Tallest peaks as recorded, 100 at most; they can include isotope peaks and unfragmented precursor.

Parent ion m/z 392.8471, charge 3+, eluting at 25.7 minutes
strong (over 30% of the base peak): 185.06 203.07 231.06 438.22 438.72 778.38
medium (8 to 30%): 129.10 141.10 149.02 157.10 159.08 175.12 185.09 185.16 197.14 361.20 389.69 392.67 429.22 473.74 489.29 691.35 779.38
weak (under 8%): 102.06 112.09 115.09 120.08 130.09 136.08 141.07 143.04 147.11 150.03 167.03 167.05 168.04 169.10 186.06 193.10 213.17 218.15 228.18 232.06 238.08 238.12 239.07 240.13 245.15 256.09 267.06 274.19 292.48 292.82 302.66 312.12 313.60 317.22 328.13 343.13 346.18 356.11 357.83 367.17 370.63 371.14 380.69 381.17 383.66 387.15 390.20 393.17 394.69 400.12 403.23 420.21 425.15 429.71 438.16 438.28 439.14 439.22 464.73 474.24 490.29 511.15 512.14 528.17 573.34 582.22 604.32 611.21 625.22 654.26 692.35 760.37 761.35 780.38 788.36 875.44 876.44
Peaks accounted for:
175.12	y1
361.20	y2
489.29	y3
245.15	y3++
604.32	y4
302.66	y4++
691.35	y5
346.18	y5++
778.38	y6
389.69	y6++
875.44	y7
438.22	y7++
292.48	y7+++
473.74	y8++
231.06	b2
760.37	y6-H2O
761.35	y6-NH3
380.69	y6-H2O++
429.22	y7-H2O++
464.73	y8-H2O++
203.07	a2
141.10	int(AP-CO)
157.10	int(PS-CO)
169.10	int(AP)
185.09	int(PS)
387.15	int(PSSD)
112.09	imm(R-NH3)
232.06	b2 iso1
292.82	y7+++ iso1
390.20	y6++ iso1
429.71	y7-H2O++ iso1
438.72	y7++ iso1
439.22	y7++ iso2
474.24	y8++ iso1
490.29	y3 iso1
692.35	y5 iso1
779.38	y6 iso1
780.38	y6 iso2
876.44	y7 iso1
Proposed peptide: DDAPSSDKWR
How sure: confident

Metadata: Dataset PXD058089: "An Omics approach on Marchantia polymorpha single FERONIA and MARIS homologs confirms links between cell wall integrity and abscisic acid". The biological source of the sample is Marchantia polymorpha. Recorded for this sample: run type: fraction series; material: thallus with rhizoids; pooled conditions: Tak-1, Tak-2, Mpfer-1, Mpmri-1; extract: strong cation exchange fractionation; fraction: SCX fraction 6. The enzyme used for digestion was trypsin. Measured on Q Exactive Plus (HCD).